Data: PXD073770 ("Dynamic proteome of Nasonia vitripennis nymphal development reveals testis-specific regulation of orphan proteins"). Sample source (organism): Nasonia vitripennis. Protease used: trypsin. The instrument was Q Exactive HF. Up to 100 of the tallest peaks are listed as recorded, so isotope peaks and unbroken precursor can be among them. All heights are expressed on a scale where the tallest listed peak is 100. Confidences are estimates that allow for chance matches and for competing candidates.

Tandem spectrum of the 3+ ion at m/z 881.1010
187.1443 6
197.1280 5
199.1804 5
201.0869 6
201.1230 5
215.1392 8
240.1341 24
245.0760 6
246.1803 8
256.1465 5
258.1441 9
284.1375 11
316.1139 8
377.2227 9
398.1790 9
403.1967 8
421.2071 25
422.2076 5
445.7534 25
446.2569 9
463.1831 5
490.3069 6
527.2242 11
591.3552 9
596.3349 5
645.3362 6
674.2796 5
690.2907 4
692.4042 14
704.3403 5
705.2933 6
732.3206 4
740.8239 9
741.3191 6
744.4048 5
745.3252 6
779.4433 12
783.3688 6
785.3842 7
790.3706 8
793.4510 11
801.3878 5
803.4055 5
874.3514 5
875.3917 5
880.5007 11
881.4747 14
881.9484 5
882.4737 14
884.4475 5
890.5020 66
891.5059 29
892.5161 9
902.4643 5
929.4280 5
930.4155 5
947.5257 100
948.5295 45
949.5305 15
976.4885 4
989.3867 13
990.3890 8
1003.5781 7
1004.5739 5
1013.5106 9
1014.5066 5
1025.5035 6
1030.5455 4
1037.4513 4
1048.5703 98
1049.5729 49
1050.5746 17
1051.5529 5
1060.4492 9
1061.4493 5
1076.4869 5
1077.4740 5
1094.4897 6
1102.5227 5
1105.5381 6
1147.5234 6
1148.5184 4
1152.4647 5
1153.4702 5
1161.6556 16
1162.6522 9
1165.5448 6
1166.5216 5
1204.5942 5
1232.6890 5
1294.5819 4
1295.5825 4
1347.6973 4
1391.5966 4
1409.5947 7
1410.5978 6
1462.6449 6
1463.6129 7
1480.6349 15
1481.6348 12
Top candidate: EKYPWNEFAEDALTGPTTTLMVK
Estimated confidence: 99%
Molecular formula: C120H181N27O38S
Explained intensity: 78%
Neutral mass: 2640.281 Da
Order taken from the database: E1-K2, P4-W5, N6-F8, V22-K23
Fragment annotation: 246.1803 = y2; 377.2227 = y3; 490.3069 = y4; 591.3552 = y5; 692.4042 = y6; 793.4510 = y7; 890.5020 = y8; 445.7534 = y8^2+; 947.5257 = y9; 1048.5703 = y10; 1161.6556 = y11; 1232.6890 = y12; 1347.6973 = y13; 258.1441 = b2; 421.2071 = b3; 704.3403 = b5; 1094.4897 = b8; 1165.5448 = b9; 1294.5819 = b10; 1409.5947 = b11; 705.2933 = b11^2+; 1480.6349 = b12; 740.8239 = b12^2+; 1076.4869 = b19^2+; 1030.5455 = y10-H2O; 1102.5227 = y20-NH3^2+; 240.1341 = b2-H2O; 403.1967 = b3-H2O; 929.4280 = b7-H2O; 930.4155 = b7-NH3; 1077.4740 = b8-NH3; 1147.5234 = b9-H2O; 1391.5966 = b11-H2O; 1462.6449 = b12-H2O; 1463.6129 = b12-NH3; 732.3206 = b12-NH3^2+; 187.1443 = LT-CO internal; 197.1280 = LT-H2O internal; 201.0869 = AE internal; 215.1392 = LT internal; 245.0760 = ED internal; 256.1465 = PW-CO internal; 284.1375 = PW internal; 316.1139 = AED internal; 398.1790 = PWN internal; 463.1831 = FAED internal; 527.2242 = PWNE internal; 745.3252 = PWNEFA internal; 422.2076 = b3 13C; 446.2569 = y8^2+ 13C; 741.3191 = b12^2+ 13C; 891.5059 = y8 13C; 892.5161 = y8 13C2; 948.5295 = y9 13C; 949.5305 = y9 13C2; 1049.5729 = y10 13C; 1050.5746 = y10 13C2; 1148.5184 = b9-H2O 13C; 1162.6522 = y11 13C; 1295.5825 = b10 13C; 1410.5978 = b11 13C; 1481.6348 = b12 13C